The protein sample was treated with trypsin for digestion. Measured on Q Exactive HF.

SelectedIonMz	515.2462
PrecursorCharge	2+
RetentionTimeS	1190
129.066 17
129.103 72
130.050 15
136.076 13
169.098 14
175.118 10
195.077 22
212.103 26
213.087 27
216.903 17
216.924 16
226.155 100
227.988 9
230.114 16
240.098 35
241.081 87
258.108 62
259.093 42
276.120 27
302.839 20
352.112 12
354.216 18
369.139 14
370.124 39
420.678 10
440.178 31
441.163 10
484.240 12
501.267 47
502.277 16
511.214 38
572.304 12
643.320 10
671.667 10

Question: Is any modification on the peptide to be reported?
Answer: No modification to report.

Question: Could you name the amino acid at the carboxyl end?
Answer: Glutamate, i.e. E.

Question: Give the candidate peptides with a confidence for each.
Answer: QEEAAPKQE, probability 99%

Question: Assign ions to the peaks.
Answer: 276.120: y2; 501.267: y4; 572.304: y5; 258.108: b2; 130.050: y1-H2O; 259.093: y2-NH3; 484.240: y4-NH3; 240.098: b2-H2O; 241.081: b2-NH3; 369.139: b3-H2O; 370.124: b3-NH3; 440.178: b4-H2O; 441.163: b4-NH3; 511.214: b5-H2O; 230.114: a2; 169.098: internal AP; 226.155: internal PK; 354.216: internal PKQ